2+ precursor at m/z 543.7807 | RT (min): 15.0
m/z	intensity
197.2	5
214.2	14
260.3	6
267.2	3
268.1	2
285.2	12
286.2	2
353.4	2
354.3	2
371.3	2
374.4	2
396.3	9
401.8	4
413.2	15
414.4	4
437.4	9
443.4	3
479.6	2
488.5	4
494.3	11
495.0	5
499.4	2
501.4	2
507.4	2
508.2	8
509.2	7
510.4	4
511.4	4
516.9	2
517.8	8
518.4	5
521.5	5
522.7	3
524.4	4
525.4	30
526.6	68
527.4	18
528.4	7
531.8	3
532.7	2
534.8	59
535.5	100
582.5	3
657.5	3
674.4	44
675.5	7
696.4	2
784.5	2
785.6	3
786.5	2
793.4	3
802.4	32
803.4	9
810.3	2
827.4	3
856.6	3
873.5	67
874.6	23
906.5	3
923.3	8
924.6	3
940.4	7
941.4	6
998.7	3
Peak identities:
- b2-NH3, 197.2
- b2, 214.2
- y2, 260.3
- b3-H2O, 267.2
- b3, 285.2
- y3, 374.4
- b4-NH3, 396.3
- y7 2+, 401.8
- b4, 413.2
- b4 iso1, 414.4
- y8 2+, 437.4
- y4, 488.5
- y9 2+, 494.3
- b5-H2O, 524.4
- precursor-H2O 2+, 534.8
- y6, 674.4
- y6 iso1, 675.5
- b7-NH3, 696.4
- y7-H2O, 784.5
- y7, 802.4
- y7 iso1, 803.4
- b8, 827.4
- y8-NH3, 856.6
- y8, 873.5
- y8 iso1, 874.6
- b9, 940.4
Proposed peptide: VNAQEGNNLK
Chance of being right: 0.99
Runners-up: none in contention
PTMs: none | Formula: C44H75N15O17 | Calculated monoisotopic mass: 1085.5465 Da | Bond coverage: 8 of 9 | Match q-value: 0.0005 | From protein: Pyruvate:ferredoxin oxidoreductase (SAMN02745229_01393, A0A1M5XY24) | Residues: 651-660 | Organism: Butyrivibrio fibrisolvens | Precursor neutral mass: 1085.547 Da

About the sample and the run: Digestion: trypsin. How were the ions fragmented? By CID. Fragment m/z values are accurate only to about 0.5.